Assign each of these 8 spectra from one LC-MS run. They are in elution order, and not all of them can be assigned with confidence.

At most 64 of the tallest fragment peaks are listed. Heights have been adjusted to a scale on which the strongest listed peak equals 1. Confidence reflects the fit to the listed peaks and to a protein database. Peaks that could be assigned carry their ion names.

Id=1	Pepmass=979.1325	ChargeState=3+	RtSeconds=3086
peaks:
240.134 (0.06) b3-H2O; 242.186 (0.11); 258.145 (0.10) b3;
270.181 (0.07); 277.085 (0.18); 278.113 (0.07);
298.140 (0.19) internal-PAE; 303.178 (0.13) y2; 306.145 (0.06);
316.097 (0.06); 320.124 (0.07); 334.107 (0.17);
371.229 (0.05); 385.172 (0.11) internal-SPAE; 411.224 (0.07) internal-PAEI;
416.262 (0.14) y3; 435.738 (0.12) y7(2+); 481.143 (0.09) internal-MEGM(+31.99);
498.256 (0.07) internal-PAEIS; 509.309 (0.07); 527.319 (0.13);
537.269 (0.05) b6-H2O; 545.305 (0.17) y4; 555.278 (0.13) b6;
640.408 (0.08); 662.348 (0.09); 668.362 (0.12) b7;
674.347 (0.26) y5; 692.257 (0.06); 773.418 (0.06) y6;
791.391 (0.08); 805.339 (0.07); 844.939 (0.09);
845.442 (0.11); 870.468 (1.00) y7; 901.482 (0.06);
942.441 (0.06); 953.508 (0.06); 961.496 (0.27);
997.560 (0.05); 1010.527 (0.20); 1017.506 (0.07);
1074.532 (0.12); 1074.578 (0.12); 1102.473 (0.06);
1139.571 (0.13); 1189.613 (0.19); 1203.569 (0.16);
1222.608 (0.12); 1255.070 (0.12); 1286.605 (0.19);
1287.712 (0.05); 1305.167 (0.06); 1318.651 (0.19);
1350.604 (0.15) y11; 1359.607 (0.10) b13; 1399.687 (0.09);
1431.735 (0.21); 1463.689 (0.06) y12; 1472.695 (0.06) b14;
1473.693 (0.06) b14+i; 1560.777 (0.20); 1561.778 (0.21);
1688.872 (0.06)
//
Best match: GISPAEISEM(+15.99)EQALIMEGM(+31.99)PVEEIQR
P(correct): 0.20
Other contenders: GISPAEISEM(+15.99)EQALIM(+31.99)EGMPVEEIQR 0.15; something unlisted 0.65
Too few site-determining ions to place the modification firmly.

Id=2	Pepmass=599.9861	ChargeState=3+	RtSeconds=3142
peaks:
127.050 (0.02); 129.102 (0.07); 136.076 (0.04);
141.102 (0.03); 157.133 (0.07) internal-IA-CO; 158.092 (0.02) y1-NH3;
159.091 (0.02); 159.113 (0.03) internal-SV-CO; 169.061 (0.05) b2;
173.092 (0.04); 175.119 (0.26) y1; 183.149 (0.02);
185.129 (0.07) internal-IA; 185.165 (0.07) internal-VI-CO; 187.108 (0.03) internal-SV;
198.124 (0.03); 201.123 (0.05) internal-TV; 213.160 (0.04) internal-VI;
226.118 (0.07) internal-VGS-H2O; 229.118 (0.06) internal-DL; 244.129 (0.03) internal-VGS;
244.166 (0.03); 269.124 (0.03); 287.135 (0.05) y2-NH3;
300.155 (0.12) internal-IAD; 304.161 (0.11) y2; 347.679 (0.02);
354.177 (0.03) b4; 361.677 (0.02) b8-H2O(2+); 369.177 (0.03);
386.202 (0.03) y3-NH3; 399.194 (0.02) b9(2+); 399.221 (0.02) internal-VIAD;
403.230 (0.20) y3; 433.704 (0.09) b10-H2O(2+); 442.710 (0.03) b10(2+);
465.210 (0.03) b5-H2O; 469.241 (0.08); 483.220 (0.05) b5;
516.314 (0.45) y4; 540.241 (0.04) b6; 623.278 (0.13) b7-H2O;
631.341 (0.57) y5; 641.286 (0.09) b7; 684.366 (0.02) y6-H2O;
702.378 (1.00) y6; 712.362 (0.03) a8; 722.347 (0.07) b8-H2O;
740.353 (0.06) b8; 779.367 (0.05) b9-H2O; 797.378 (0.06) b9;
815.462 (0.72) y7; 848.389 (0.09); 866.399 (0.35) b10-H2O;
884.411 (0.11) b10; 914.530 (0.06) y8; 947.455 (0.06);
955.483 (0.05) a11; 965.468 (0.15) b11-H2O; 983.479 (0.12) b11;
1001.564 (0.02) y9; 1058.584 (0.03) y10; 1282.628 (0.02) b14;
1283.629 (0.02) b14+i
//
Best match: AN(-17.03)GKEGTVGSVIADLVER
P(correct): 0.70
Other contenders: something unlisted 0.30

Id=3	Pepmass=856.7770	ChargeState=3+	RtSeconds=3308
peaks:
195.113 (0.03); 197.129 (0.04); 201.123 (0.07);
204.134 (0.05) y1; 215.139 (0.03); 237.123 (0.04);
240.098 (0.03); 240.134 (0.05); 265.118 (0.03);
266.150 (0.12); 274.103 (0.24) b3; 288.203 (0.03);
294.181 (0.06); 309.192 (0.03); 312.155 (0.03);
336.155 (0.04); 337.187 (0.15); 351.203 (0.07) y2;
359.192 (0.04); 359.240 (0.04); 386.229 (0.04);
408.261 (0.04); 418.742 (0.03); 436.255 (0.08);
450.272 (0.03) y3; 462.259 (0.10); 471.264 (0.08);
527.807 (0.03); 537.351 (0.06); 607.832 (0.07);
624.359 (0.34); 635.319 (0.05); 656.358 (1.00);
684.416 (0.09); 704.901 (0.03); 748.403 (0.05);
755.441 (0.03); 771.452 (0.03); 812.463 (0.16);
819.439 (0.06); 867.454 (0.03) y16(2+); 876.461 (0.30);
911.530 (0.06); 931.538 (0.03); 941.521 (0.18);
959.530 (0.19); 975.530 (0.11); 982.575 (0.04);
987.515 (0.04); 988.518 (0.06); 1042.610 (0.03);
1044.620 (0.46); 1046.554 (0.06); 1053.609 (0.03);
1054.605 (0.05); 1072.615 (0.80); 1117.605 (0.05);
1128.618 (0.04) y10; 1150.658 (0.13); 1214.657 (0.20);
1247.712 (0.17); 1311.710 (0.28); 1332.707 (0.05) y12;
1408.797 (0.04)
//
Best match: SADITYALSNSLGFGGHNVTIVFK(+57.02)
P(correct): 0.35
Other contenders: something unlisted 0.65

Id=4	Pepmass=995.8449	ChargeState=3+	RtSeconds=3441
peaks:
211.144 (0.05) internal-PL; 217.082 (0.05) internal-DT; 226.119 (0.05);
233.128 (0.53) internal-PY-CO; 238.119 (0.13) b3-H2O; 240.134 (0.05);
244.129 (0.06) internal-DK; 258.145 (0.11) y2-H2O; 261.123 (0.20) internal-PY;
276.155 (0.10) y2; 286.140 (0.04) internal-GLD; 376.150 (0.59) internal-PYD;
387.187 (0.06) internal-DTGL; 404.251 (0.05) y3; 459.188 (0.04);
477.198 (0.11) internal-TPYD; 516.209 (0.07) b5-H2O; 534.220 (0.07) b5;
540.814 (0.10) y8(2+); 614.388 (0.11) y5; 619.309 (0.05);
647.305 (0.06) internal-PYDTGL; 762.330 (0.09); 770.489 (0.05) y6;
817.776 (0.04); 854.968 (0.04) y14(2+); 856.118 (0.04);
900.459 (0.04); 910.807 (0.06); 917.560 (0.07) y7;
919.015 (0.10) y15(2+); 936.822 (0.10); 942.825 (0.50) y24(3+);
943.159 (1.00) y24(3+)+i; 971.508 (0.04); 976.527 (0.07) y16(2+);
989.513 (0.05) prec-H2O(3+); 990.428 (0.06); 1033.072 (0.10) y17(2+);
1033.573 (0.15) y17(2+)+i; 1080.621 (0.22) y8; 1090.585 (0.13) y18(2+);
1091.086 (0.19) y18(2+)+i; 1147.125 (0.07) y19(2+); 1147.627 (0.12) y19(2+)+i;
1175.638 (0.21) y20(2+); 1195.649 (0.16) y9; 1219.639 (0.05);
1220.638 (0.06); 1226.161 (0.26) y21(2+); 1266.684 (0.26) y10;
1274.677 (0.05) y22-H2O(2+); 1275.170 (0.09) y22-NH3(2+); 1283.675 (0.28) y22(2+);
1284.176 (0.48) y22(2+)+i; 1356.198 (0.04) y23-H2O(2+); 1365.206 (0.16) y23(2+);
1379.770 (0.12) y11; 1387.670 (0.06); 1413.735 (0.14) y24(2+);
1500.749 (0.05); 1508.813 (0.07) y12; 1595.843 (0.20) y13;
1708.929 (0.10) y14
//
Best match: GTPYDTGLDLDKLSEIADYFRPLKEK as its M+1 isotope
P(correct): 0.99
Modifications: none | Formula: C135H210N32O44 | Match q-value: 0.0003 | Organism: Acetivibrio thermocellus

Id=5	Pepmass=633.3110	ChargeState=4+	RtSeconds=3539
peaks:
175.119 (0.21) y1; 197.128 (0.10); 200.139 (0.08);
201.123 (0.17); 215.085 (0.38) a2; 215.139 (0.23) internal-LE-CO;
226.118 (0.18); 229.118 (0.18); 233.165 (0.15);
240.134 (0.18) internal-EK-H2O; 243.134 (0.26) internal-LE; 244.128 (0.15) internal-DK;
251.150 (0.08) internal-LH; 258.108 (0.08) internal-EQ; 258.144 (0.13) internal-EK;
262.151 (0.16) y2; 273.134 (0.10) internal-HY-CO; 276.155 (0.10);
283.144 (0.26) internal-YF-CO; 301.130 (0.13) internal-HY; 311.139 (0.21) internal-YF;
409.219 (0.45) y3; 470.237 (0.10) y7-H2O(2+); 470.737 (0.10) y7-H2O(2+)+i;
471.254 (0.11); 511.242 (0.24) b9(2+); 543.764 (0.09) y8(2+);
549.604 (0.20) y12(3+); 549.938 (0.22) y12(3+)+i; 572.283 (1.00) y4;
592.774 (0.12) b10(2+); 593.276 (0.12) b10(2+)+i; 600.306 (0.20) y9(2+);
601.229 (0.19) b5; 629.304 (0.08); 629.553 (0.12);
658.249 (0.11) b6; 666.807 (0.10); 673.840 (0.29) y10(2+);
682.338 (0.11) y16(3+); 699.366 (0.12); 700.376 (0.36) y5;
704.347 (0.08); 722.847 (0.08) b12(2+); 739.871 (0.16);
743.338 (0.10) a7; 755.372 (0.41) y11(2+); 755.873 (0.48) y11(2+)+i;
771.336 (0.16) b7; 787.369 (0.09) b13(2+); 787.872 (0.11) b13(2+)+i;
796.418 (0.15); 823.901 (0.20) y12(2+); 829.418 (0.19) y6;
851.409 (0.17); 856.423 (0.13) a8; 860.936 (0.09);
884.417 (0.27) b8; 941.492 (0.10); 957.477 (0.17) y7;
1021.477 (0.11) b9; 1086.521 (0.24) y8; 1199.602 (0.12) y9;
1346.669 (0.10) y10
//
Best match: C(+39.99)VDKDGILHYFLEQEKYFSR
P(correct): 0.70
Other contenders: something unlisted 0.30

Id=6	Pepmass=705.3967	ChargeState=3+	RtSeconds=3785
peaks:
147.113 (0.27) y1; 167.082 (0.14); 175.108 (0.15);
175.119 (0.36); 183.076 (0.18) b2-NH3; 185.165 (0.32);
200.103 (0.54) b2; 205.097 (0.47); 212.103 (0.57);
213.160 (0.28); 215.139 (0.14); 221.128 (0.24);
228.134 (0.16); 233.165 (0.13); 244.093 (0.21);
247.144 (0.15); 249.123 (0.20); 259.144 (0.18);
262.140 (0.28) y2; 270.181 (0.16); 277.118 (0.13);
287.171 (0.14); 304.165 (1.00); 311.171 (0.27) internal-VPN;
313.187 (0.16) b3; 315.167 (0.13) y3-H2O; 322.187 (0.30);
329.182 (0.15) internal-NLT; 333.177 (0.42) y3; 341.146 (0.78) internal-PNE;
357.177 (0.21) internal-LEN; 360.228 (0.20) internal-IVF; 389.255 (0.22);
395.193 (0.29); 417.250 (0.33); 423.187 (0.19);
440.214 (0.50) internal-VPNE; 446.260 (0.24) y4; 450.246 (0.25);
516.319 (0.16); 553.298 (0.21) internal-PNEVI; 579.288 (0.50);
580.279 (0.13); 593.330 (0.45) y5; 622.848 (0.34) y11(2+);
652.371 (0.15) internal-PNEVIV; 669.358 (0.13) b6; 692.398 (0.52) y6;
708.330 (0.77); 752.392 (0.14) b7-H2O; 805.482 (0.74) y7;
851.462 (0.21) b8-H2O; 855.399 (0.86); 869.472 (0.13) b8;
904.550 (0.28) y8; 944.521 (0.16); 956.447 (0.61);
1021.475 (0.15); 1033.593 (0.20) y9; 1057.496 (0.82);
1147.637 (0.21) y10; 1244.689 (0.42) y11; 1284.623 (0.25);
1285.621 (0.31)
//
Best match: AQLENLTVPNEVIVFIADK as its M+1 isotope
P(correct): 0.99
Modifications: none | Formula: C96H157N23O30 | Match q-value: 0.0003 | Organism: Acetivibrio thermocellus

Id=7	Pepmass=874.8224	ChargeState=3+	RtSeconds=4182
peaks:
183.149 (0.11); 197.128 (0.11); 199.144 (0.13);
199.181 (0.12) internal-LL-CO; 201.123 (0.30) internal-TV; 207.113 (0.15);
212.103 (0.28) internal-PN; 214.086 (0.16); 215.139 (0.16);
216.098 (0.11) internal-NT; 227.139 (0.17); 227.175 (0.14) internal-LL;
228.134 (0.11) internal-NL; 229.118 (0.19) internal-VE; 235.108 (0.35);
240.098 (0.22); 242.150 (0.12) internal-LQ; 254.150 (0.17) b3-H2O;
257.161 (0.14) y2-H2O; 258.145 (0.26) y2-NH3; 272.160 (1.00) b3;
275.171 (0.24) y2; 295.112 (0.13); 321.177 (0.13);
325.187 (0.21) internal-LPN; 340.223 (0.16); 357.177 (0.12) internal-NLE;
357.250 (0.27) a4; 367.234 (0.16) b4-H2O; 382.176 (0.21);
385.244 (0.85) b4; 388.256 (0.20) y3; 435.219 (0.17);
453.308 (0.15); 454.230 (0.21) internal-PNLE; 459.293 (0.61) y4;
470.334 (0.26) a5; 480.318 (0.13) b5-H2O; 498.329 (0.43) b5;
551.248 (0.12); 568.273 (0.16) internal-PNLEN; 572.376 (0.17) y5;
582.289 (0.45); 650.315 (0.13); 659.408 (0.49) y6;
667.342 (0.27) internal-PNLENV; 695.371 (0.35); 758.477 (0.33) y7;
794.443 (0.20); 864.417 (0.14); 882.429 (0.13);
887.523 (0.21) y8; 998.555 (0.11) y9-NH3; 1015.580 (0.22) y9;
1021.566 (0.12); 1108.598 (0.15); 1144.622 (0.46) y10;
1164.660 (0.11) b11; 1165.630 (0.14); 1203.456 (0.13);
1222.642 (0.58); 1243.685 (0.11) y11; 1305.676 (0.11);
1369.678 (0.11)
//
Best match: TGLLLPNLENVNTVEQQ(+0.98)VSIALQK
P(correct): 0.95
Modifications: deamidation on Q17 | Formula: C115H196N30O39 | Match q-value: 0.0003 | Organism: Acetivibrio thermocellus

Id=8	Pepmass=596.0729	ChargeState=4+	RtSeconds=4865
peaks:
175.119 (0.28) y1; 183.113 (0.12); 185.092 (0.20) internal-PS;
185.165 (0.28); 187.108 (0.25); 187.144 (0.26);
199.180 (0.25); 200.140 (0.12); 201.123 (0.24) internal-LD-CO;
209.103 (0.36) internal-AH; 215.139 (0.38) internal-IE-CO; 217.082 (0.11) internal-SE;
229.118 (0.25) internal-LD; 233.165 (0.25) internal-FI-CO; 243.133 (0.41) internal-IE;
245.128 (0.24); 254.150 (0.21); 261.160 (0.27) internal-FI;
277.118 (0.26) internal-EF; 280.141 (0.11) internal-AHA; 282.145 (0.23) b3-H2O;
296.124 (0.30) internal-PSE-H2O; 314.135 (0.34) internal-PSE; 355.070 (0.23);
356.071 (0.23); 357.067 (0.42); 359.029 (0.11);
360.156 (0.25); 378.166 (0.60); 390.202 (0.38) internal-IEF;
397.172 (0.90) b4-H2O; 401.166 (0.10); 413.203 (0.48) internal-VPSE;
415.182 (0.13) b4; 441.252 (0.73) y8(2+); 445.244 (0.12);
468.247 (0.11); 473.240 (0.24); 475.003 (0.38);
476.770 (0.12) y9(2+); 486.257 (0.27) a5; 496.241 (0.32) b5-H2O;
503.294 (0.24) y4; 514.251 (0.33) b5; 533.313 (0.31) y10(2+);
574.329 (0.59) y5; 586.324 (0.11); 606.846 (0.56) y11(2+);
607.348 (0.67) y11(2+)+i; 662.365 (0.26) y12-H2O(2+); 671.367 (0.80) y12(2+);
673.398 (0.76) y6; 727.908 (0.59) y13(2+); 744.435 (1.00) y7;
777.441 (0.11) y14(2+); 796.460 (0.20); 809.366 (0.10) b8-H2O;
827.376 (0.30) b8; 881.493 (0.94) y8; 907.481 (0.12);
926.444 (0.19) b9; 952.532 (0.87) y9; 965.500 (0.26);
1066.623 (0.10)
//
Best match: EGLDVPSEVIEFIAHAVATNIR as its M+1 isotope
P(correct): 0.99
Modifications: none | Formula: C106H170N28O34 | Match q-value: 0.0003 | Organism: Coprothermobacter proteolyticus

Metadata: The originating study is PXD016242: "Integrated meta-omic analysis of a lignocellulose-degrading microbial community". Conditions of this sample: organism: SEM1b microbial consortium (Ruminiclostridium thermocellum, Coprothermobacter proteolyticus, Methanothermobacter thermautotrophicus and others); material: cells from culture; medium: spruce cellulose medium; time: 23 h. Protease: trypsin. How were the spectra acquired? On Q Exactive, using HCD.